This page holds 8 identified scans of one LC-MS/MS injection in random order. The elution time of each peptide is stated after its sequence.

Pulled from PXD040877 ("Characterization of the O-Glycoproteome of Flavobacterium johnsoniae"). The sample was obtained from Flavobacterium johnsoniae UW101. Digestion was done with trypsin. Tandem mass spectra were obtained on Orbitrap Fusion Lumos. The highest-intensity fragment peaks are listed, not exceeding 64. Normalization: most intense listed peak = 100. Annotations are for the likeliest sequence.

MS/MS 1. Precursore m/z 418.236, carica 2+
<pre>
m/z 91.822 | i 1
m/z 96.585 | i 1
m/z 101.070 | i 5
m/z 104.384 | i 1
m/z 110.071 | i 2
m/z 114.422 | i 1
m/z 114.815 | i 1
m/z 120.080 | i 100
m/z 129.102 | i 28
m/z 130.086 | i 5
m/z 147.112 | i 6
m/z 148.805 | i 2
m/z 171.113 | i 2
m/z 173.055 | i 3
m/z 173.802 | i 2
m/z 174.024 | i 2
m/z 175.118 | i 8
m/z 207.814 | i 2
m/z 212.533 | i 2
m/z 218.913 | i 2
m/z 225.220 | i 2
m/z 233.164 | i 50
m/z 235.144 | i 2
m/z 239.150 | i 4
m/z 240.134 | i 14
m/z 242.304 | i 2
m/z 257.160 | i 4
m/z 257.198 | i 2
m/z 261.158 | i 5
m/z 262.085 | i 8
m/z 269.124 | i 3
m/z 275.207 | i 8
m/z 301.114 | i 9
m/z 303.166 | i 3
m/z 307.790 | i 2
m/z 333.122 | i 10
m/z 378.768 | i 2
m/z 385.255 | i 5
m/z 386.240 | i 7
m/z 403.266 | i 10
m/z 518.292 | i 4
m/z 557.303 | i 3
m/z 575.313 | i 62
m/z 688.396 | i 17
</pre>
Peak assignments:
  101.07 immonium Q
  120.08 immonium F
  129.10 y1-H2O
  130.09 y1-NH3
  147.11 y1
  171.11 int. LG
  173.06 int. GD
  233.16 a2
  257.16 int. QK
  257.20 y2-H2O
  261.16 b2
  275.21 y2
  301.11 int. GDQ
  385.26 y3-H2O
  386.24 y3-NH3
  403.27 y3
  518.29 y4
  557.30 y5-H2O
  575.31 y5
  688.40 y6
Best match: FLGDQKK
Est. probability: 0.99
Eluted at 20.1 min

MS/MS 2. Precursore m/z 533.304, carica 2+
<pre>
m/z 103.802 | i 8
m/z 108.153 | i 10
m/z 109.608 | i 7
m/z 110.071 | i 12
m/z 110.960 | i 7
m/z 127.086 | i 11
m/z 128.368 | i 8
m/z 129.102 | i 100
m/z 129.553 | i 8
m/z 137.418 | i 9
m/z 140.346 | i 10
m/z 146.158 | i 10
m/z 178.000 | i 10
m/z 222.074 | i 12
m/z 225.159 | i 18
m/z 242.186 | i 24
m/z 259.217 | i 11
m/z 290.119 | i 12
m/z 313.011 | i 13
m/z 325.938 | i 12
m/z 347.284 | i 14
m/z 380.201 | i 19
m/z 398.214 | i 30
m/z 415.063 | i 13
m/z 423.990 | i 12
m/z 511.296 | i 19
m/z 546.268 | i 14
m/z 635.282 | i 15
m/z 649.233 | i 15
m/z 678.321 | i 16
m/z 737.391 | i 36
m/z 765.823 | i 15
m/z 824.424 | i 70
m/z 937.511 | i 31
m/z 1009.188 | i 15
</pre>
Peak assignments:
  110.07 immonium H
  129.10 y1-H2O
  225.16 b2-NH3
  242.19 b2
  380.20 y3-H2O
  398.21 y3
  511.30 y4
  737.39 y6
  824.42 y7
  937.51 y8
Best match: KLSPEIHNK
Est. probability: 0.99
Eluted at 19.4 min

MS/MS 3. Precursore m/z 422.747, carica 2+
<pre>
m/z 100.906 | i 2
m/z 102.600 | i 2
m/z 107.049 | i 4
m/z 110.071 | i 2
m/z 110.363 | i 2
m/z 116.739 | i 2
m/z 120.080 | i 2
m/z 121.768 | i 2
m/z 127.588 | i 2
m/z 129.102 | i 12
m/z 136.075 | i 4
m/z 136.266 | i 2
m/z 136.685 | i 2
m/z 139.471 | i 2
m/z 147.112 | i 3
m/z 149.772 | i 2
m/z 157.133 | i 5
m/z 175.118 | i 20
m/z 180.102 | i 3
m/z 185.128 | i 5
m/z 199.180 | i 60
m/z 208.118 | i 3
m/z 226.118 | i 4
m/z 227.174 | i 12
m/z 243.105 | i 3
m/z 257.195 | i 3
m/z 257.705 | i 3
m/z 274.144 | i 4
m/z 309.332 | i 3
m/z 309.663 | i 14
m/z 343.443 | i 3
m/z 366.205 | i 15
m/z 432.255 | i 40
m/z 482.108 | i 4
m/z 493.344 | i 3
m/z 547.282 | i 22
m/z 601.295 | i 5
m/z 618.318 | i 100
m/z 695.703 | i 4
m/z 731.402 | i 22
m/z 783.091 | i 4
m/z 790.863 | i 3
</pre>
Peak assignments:
  129.10 y1-H2O
  147.11 y1
  157.13 int. IA-CO
  185.13 int. IA
  199.18 a2
  227.17 b2
  274.14 y4^2
  309.66 y5^2
  366.21 y6^2
  432.26 y3
  547.28 y4
  601.30 y5-NH3
  618.32 y5
  731.40 y6
Best match: LIADERK
Est. probability: 0.99
Eluted at 19.9 min

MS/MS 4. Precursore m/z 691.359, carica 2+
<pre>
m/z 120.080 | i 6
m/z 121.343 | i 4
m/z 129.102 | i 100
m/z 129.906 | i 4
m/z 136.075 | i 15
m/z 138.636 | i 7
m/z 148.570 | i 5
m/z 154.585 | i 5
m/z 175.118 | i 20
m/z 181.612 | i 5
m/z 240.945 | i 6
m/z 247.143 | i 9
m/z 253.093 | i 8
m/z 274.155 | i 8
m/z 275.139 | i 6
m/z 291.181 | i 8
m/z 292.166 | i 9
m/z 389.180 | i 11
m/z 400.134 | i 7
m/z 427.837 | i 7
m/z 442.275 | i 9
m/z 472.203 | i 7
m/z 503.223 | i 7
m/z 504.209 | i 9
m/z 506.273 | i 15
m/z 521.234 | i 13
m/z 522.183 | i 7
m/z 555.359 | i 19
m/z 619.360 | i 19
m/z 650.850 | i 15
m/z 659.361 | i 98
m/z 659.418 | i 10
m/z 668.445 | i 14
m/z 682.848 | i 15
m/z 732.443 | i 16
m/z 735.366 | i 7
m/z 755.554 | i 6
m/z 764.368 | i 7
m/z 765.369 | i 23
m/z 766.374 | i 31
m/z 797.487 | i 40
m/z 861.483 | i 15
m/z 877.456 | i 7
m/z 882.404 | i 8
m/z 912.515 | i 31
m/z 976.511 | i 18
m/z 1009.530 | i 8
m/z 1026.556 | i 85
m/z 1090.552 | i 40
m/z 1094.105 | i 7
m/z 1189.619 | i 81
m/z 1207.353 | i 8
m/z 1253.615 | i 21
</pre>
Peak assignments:
  136.08 immonium Y
  175.12 y1
  274.16 b2-H2O
  275.14 b2-NH3
  292.17 b2
  389.18 b3-NH3
  442.28 y4-CH4SO
  472.20 int. NDEL
  503.22 b4-H2O
  504.21 b4-NH3
  506.27 y4
  521.23 b4
  522.18 int. YNDE
  555.36 y5-CH4SO
  619.36 y5
  659.36 parent-CH4SO^2
  668.45 y6-CH4SO
  682.85 parent-NH3^2
  732.44 y6
  797.49 y7-CH4SO
  861.48 y7
  912.52 y8-CH4SO
  976.51 y8
  1026.56 y9-CH4SO
  1090.55 y9
  1189.62 y10-CH4SO
  1253.62 y10
Best match: KYNDELIALM[+15.9949]R
Est. probability: 0.99
Eluted at 31.9 min

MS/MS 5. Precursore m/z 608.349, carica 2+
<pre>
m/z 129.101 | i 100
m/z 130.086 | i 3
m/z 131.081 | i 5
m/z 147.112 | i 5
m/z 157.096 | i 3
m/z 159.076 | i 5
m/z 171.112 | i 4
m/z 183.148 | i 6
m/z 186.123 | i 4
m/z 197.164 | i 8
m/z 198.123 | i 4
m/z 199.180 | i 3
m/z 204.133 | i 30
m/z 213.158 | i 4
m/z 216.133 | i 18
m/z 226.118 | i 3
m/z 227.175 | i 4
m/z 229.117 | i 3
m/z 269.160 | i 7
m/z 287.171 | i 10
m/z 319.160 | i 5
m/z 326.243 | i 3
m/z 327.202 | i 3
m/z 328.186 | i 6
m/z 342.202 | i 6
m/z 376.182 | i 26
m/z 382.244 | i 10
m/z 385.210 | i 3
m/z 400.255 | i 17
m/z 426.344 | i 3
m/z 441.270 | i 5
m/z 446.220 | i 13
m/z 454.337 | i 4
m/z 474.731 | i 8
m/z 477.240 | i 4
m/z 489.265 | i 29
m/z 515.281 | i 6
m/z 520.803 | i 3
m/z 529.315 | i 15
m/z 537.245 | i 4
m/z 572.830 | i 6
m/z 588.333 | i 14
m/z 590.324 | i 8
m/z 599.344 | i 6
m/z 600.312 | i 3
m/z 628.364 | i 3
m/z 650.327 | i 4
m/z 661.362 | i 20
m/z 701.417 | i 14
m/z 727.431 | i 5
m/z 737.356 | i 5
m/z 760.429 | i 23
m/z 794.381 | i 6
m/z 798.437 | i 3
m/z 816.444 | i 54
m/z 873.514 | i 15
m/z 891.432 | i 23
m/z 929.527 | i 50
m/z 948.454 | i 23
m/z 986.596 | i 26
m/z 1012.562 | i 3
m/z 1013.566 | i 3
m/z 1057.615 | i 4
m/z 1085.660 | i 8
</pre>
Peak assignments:
  129.10 y1-H2O
  130.09 y1-NH3
  131.08 a2
  147.11 y1
  159.08 b2
  171.11 int. LG
  186.12 y2-H2O
  198.12 int. SK-H2O
  204.13 y2
  213.16 int. LV
  216.13 int. SK
  229.12 int. ID
  269.16 b3-H2O
  287.17 b3
  319.16 y3
  326.24 int. LVL
  328.19 int. DLV
  342.20 int. IDL
  376.18 y4
  382.24 b4-H2O
  385.21 int. VLGD
  400.26 b4
  441.27 int. IDLV
  489.27 y5
  515.28 b5
  520.80 y10-NH3^2
  529.32 y10^2
  572.83 y11^2
  588.33 y6
  599.34 parent-H2O^2
  628.36 b6
  701.42 y7
  727.43 b7
  798.44 y8-H2O
  816.44 y8
  929.53 y9
  1012.56 b10
  1013.57 b10 13C
  1057.62 y10
Best match: ASKIDLVLGDGK
Est. probability: 0.99
Likely interfering peptide: KVLLVAITSNR (2+), giving b4 454.34, y4 477.24, y5 590.32, y6 661.36, y7 760.43, y8 873.51, y9 986.60, y10 1085.66
Eluted at 31.1 min

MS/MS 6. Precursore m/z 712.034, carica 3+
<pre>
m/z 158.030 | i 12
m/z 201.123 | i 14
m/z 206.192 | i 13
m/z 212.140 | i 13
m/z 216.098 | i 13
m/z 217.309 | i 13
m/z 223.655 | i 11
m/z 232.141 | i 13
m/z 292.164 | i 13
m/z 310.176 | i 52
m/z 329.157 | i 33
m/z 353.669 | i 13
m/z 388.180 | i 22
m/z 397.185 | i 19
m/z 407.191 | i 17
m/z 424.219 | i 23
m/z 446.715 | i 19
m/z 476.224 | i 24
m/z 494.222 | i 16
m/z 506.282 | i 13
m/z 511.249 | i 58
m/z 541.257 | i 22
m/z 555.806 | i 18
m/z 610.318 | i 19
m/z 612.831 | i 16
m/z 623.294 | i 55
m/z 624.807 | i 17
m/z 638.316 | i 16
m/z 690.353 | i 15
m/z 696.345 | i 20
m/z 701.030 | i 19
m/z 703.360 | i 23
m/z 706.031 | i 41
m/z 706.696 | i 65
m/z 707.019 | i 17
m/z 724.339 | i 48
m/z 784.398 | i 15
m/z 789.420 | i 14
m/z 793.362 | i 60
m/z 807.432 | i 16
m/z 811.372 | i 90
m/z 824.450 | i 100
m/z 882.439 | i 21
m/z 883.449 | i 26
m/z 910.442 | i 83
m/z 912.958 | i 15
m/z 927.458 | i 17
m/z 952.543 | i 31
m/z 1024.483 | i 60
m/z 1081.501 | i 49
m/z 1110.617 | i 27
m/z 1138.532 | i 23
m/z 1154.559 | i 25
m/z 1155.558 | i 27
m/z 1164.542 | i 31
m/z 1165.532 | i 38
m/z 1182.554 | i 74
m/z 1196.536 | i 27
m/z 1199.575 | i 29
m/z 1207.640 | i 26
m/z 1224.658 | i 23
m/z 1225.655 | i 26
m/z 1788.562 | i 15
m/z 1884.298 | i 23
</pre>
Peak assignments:
  201.12 int. TV
  292.16 y2-H2O
  310.18 y2
  329.16 b3
  353.67 b6-H2O^2
  397.19 b7-H2O^2
  407.19 y3-NH3
  424.22 y3
  446.72 b8-H2O^2
  476.22 b4
  494.22 y4-NH3
  511.25 y4
  541.26 b10^2
  555.81 y10^2
  610.32 y5
  612.83 y11^2
  623.29 b5
  696.35 a6
  703.36 b13-H2O^2
  706.03 parent-H2O^3
  724.34 b6
  793.36 b7-H2O
  811.37 b7
  824.45 y7
  882.44 a8
  910.44 b8
  912.96 b17^2
  952.54 y8
  1024.48 b9
  1081.50 b10
  1110.62 y10
  1154.56 a11
  1155.56 a11 13C
  1164.54 b11-H2O
  1165.53 b11-NH3
  1182.55 b11
  1207.64 y11-NH3
  1224.66 y11
  1225.66 y11 13C
Best match: RGDFFTSVNGTKLTVSNYK
Est. probability: 0.99
Eluted at 33.7 min

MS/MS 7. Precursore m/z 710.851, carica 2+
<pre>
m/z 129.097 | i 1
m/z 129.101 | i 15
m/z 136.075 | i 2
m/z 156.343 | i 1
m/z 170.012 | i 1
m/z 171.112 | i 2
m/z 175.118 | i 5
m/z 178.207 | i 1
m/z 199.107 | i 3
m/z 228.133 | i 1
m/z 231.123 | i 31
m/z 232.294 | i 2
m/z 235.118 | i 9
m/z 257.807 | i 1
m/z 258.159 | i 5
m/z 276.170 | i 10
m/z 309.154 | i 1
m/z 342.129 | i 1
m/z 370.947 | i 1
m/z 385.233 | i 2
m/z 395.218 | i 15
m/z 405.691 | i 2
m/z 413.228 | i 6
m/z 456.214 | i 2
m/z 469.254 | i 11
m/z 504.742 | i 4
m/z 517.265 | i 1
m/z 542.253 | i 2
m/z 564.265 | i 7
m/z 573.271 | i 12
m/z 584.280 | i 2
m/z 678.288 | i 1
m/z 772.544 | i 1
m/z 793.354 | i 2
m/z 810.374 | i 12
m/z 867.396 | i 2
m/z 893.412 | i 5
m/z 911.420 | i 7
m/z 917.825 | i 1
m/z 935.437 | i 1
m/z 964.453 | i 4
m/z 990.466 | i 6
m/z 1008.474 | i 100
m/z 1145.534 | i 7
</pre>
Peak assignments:
  171.11 int. PT-CO
  175.12 y1
  199.11 int. PT
  235.12 int. HP
  258.16 b2-H2O
  276.17 b2
  342.13 int. PED
  385.23 a3
  395.22 b3-H2O
  405.69 y6^2
  413.23 b3
  456.21 y7^2
  469.25 y3
  504.74 y8^2
  564.27 y9-H2O^2
  573.27 y9^2
  584.28 y4
  793.35 y6-NH3
  810.37 y6
  893.41 y7-H2O
  911.42 y7
  990.47 y8-H2O
  1008.47 y8
  1145.53 y9
Best match: FKHPTPEDFFR
Est. probability: 0.99
Eluted at 32.2 min

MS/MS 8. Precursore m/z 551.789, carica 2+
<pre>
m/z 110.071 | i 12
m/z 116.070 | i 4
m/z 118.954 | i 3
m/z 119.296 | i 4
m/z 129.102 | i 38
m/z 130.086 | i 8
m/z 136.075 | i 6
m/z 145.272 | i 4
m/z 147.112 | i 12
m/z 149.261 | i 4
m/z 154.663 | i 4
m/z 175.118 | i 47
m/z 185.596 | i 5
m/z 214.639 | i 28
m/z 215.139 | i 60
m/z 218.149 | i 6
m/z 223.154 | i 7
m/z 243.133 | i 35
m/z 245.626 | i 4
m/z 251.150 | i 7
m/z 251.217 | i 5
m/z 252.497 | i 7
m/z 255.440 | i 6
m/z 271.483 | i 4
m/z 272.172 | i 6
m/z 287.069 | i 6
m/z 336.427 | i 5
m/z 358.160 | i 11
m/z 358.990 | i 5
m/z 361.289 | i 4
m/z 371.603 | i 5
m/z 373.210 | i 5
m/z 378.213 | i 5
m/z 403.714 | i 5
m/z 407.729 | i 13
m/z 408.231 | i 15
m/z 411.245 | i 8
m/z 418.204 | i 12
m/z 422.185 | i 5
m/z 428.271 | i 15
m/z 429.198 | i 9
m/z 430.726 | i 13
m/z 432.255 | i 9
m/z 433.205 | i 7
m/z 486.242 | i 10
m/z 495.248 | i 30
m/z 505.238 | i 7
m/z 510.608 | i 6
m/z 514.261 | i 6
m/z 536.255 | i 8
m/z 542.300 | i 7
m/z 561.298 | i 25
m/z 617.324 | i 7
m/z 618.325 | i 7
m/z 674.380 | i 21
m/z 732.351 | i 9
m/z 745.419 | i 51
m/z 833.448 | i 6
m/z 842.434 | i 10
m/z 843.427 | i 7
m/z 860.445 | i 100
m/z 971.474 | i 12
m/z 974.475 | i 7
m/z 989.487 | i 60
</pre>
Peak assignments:
  129.10 y1-H2O
  130.09 y1-NH3
  147.11 y1
  215.14 a2
  243.13 b2
  358.16 b3
  373.21 y6^2
  429.20 b4
  430.73 y7^2
  432.26 y3
  486.24 y8-H2O^2
  495.25 y8^2
  561.30 y4
  674.38 y5
  745.42 y6
  842.43 y7-H2O
  843.43 y7-NH3
  860.45 y7
  971.47 y8-H2O
  989.49 y8
Best match: IEDAIEREK
Est. probability: 0.99
Eluted at 21.7 min